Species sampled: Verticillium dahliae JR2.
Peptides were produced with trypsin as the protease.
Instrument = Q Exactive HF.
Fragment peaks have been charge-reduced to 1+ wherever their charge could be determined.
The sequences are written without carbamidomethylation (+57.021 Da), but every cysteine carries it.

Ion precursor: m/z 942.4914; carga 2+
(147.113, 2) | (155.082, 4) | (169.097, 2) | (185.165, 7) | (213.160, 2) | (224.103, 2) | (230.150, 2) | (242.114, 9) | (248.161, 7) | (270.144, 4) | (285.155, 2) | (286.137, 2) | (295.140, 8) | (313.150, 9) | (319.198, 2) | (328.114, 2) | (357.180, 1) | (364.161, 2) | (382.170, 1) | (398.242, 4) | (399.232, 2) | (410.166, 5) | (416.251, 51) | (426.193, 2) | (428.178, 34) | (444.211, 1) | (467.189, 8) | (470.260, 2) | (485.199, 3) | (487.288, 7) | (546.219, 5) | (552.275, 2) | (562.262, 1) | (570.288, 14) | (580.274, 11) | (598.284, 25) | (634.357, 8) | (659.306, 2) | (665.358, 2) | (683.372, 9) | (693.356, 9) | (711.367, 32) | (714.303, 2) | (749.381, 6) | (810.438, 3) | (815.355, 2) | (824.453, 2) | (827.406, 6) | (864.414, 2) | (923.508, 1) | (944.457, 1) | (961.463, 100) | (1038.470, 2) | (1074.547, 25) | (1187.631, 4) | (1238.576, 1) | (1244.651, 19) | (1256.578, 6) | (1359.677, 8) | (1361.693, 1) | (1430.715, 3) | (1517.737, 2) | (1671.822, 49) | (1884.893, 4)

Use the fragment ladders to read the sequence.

The precursor m/z of 942.4914 at charge 2+ translates to a neutral mass of 1882.968 Da.

y ladder, starting at 19.018 for water plus a proton, read from the C-terminus:
y1 147.113: +128.095 = K
y2 248.161: +101.048 = T
y3 319.198: +71.037 = A
y4 416.251: +97.053 = P
y5 487.288: +71.037 = A
y6 634.357: +147.069 = F
y7 749.381: +115.024 = D
y8 864.414: +115.033 = D
y9 961.463: +97.049 = P
y10 1074.547: +113.084 = L/I
y11 1187.631: +113.084 = L/I
y12 1244.651: +57.020 = G
y13 1359.677: +115.026 = D
y14 1430.715: +71.038 = A
y15 1517.737: +87.022 = S
y17 1671.822: +154.085 = a gap that may be G + P (this step gives no order)
Gap between the last y ion and the whole peptide (MH+): 212.15 = a gap that may be L/I + V (this step gives no order)

Reading from the N-terminal end, the b series starts at a proton (1.007):
b2 213.160: +212.153 = a gap that may be L/I + V (this step gives no order)
b ion 810.438: +597.278 = a gap (residues unknown)

That gives [212.153][154.085]SADGLLPDDFAPATK; these steps do not settle the rest. Any L could be I.

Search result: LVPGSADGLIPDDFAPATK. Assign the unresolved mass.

Gap 212.153 -> LV (212.152)
Gap 154.085 -> PG (154.074)
Peptide mass: 1882.968 Da (calculated).

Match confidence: very high, 99%
Peak annotations: 961.463 (y9) | 416.251 (y4) | 1671.822 (y17) | 428.178 (int PGSAD) | 1074.547 (y10) | 1244.651 (y12) | 242.114 (int PGS) | 313.150 (int PGSA) | 634.357 (y6) | 1359.677 (y13) | 487.288 (y5) | 185.165 (a2) | 248.161 (y2) | 749.381 (y7) | 827.406 (y17-18^2) | 546.219 (int PDDFA) | 155.082 (int PG) | 1187.631 (y11) | 270.144 (int PAT) | 398.242 (y4-18) | 485.199 (int PGSADG) | 1430.715 (y14) | 810.438 (b9) | 328.114 (int PDD) | 224.103 (int PGS-18) | 213.160 (b2) | 169.097 (int AP) | 470.260 (y5-17) | 230.150 (y2-18) | 286.137 (int DGL) | 1517.737 (y15) | 864.414 (y8) | 319.198 (y3) | 147.113 (y1) | 357.180 (int ADGL)